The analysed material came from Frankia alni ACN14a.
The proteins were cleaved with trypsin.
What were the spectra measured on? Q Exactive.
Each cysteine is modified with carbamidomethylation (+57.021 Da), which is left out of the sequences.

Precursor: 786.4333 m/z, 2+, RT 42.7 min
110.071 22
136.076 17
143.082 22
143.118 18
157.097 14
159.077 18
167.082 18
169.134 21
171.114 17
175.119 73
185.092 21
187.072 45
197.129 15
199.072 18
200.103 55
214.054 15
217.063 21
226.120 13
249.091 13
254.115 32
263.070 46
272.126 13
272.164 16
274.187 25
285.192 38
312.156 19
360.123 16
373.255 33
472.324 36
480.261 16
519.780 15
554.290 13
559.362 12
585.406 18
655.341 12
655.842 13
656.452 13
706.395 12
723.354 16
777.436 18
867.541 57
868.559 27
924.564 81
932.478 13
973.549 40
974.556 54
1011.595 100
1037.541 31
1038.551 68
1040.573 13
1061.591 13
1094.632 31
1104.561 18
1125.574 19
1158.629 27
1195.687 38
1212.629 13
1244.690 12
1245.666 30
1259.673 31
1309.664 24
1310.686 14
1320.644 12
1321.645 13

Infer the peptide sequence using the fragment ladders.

From precursor m/z 786.4333 and charge 2+, the neutral mass comes to 1570.852 Da.

The y-ion series, read from the C-terminus, with a start of 19.018 (water plus a proton):
y1 175.119: +156.101 = R
y2 274.187: +99.068 = V
y3 373.255: +99.068 = V
y4 472.324: +99.069 = V
y5 585.406: +113.082 = L/I
y6 656.452: +71.046 = A
y8 867.541: +211.089 = a gap that fits N + P (order open)
y9 924.564: +57.023 = G
y10 1011.595: +87.031 = S
y11 1158.629: +147.034 = M(+15.99)
y12 1259.673: +101.044 = T
Remainder from the last y ion to MH+: 312.19 = a mass that would fit R + R

We read the b series from the N-terminus, starting from a proton (1.007):
b2 143.082: +142.075 = a mass that would fit A + A
b3 200.103: +57.021 = G

Given the precursor mass, the b ion at 200.103 and the y ion at 1259.673 break bonds that are 113.09 apart: L/I

Together the steps give [142.075]GLTM[Oxidation]SG[211.089]ALVVVR, with each open stretch written as its mass. Leu and Ile weigh the same, so both are written L.

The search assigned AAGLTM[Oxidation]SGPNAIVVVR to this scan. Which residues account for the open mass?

Gap 142.075 -> AA (142.074)
Gap 211.089 -> PN (211.096)
Peptide mass: 1570.850 Da (calculated).

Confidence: 99%
Assignments: 175.119 = y1, 274.187 = y2, 373.255 = y3, 472.324 = y4, 585.406 = y5, 656.452 = y6, 867.541 = y8, 924.564 = y9, 1011.595 = y10, 1158.629 = y11, 1259.673 = y12, 143.082 = b2, 200.103 = b3, 1094.632 = y11-CH4SO, 1195.687 = y12-CH4SO, 706.395 = y14-H2O 2+